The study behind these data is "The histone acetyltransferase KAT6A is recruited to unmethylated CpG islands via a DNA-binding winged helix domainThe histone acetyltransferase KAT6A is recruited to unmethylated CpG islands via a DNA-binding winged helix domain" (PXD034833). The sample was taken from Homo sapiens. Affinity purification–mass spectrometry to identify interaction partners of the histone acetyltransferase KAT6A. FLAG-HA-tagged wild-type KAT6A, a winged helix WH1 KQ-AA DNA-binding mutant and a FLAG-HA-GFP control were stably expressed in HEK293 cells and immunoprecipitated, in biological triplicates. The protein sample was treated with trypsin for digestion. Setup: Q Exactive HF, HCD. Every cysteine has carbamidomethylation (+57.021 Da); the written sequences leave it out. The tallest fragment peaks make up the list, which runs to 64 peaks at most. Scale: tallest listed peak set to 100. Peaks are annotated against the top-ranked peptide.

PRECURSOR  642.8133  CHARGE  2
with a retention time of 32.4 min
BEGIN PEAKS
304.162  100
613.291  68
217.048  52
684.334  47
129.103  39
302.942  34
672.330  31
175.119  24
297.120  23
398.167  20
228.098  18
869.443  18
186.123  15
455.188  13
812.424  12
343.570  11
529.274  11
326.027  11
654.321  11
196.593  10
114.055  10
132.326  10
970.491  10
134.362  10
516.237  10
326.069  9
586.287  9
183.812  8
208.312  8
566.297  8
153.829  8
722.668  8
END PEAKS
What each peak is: b1+ at 114.055 | y1+ at 175.119 | int(GK) at 186.123 | b2+ at 228.098 | b3-H2O+ at 297.120 | y2+ at 304.162 | b4-H2O+ at 398.167 | b5-H2O+ at 455.188 | y4+ at 516.237 | y10++ at 529.274 | y11++ at 586.287 | y5+ at 613.291 | b7-H2O+ at 654.321 | b7+ at 672.330 | y6+ at 684.334 | y7+ at 812.424 | y8+ at 869.443 | y9+ at 970.491
Assignment: [Acetyl]-ANSTGKAPPDER, 99%
PTMs: acetylation on the N-terminus | Molecular formula: C52H85N17O21 | Error: +1.1 ppm | Share of listed intensity explained: 66% | Bond coverage: 10 of 11 | From protein: AT-rich interactive domain-containing protein 2 (ARID2, Q68CP9) | Protein positions: 2-13 | Order not shown by the fragments: P9-D10